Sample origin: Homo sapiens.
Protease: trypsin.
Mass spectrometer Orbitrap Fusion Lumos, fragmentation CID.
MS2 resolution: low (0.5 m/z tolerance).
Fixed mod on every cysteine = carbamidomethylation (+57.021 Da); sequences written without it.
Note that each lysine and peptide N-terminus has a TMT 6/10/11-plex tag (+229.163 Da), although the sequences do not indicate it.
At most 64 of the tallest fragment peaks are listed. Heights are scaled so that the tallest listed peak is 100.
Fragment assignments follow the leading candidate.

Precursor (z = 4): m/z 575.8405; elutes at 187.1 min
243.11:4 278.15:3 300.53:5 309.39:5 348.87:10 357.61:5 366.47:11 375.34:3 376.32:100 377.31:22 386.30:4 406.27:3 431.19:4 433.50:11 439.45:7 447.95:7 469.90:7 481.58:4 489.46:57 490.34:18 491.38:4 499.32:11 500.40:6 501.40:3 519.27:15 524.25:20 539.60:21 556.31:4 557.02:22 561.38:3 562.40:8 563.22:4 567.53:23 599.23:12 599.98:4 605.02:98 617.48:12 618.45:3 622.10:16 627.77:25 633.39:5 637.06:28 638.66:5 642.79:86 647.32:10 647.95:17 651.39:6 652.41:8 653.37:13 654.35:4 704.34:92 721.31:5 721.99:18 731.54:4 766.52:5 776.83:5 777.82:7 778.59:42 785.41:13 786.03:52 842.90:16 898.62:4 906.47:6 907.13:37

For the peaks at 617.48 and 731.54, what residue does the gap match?
Peak-to-peak difference 114.06; matches asparagine (N), residue mass 114.04.

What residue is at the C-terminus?
Lysine, i.e. K.

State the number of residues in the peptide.
The peptide has 16 residues.

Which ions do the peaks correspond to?
  376.32 y1
  489.46 y2
  617.48 y3
  731.54 y4
  366.47 y4++
  433.50 b6++
  539.60 b8++
  647.32 b10++
  704.34 b11++
  785.41 b12++
  842.90 b13++
  377.31 y1 isotope
  490.34 y2 isotope
  618.45 y3 isotope

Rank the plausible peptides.
TLGHNLLVSELYNQLK (confidence 0.99)

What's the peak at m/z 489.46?
The peak at m/z 489.46 belongs to y2, i.e. the last 2 residues (LK), charge 1+.